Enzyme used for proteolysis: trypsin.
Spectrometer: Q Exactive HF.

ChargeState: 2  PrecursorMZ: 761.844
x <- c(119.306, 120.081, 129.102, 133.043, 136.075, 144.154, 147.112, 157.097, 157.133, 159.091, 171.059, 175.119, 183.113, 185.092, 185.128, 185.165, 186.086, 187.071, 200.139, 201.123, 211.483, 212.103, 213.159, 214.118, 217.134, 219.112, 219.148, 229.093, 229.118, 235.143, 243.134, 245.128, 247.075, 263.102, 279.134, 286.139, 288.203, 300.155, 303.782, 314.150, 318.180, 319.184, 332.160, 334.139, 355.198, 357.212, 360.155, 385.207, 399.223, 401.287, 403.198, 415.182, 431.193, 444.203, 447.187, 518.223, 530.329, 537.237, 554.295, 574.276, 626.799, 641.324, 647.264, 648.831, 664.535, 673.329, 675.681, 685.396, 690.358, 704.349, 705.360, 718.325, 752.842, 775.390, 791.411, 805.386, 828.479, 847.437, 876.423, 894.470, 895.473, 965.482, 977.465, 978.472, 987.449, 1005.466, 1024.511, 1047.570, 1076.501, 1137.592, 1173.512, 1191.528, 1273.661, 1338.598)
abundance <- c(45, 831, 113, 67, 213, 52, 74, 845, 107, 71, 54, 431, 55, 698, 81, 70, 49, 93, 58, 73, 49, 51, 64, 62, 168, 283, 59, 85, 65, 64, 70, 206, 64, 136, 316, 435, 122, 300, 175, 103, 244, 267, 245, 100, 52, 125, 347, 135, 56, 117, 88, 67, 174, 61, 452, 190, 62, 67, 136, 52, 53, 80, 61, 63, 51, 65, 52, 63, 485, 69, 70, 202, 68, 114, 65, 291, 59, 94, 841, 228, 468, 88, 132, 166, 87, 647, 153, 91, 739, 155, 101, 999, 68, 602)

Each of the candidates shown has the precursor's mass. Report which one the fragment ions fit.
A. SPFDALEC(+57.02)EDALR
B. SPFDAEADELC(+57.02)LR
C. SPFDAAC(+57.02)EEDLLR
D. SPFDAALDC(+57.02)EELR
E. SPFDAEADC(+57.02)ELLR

Answer: E
Matched b and y ions per candidate: 11 for A, 16 for B, 12 for C, 11 for D and 18 for E.

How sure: 0.99
Fragment ions: {"y1": 175.12, "y2": 288.20, "y3": 401.29, "y4": 530.33, "y5": 690.36, "y6": 805.39, "y6(2+)": 403.20, "y7": 876.42, "y8": 1005.47, "y9": 1076.50, "y10": 1191.53, "y11": 1338.60, "y12(2+)": 718.33, "b2": 185.09, "b3": 332.16, "b4": 447.19, "b5": 518.22, "b6": 647.26, "y5-NH3": 673.33, "y8-H2O": 987.45, "y10-H2O": 1173.51, "b3-H2O": 314.15, "a2": 157.10, "p-H2O(2+)": 752.84, "int. DA": 187.07, "int. PF-CO": 217.13, "int. EL": 243.13, "int. PF": 245.13, "int. FD": 263.10, "int. FDA": 334.14, "int. PFD": 360.16, "int. PFDA": 431.19, "F immonium": 120.08, "C(cam) immonium": 133.04}